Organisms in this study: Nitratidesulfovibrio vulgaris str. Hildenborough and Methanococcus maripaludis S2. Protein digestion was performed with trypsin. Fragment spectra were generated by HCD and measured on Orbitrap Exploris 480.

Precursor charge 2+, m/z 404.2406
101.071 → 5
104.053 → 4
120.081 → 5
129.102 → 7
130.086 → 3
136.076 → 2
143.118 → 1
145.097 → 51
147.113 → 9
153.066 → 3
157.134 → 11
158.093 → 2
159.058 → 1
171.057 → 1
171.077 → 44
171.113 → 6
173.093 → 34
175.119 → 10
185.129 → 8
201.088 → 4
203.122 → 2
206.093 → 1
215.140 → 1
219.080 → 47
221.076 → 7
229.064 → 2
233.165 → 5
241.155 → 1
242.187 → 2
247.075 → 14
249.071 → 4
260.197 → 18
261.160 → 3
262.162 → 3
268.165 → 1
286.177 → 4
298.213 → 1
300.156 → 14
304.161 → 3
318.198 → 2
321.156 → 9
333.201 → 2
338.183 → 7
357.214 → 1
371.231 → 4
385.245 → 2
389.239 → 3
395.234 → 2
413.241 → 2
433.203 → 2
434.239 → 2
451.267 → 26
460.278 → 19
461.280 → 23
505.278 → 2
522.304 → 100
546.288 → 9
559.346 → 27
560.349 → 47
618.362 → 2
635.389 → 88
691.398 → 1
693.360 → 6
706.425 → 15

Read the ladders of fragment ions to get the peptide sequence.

Precursor m/z 404.2406 at 2+ works out to 806.467 Da neutral mass.

With water plus a proton (19.018) as the starting point, the y ladder from the C-terminus reads:
y1 175.119: +156.101 = R
y2 338.183: +163.064 = Y
y3 451.267: +113.084 = L/I
y4 522.304: +71.037 = A
y5 635.389: +113.085 = L/I
y6 706.425: +71.036 = A
Interval from the last y ion to the full peptide (MH+): 101.05 = T

b ladder from the N-terminus, baseline proton = 1.007:
b2 173.093: +172.086 = a gap, perhaps A + T
b3 286.177: +113.084 = L/I
b4 357.214: +71.037 = A
Gap from the last b ion to MH+ - H2O: 432.25 = residues not identified by this step

The match is TAIAIYR (calculated mass 806.465 Da). The steps do not tell L from I, so the letters chosen there are not shown by the ladders.

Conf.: high, 99%
Identified fragments: 175.119 -> y1, 338.183 -> y2, 451.267 -> y3, 522.304 -> y4, 635.389 -> y5, 318.198 -> y5^2+, 706.425 -> y6, 173.093 -> b2, 286.177 -> b3, 357.214 -> b4, 158.093 -> y1-NH3, 321.156 -> y2-NH3, 434.239 -> y3-NH3, 505.278 -> y4-NH3, 618.362 -> y5-NH3, 268.165 -> b3-H2O, 145.097 -> a2, 395.234 -> precursor-H2O^2+, 157.134 -> int. AI-CO, 185.129 -> int. AI, 298.213 -> int. IAI, 461.280 -> int. IAIY, 136.076 -> Imm-Y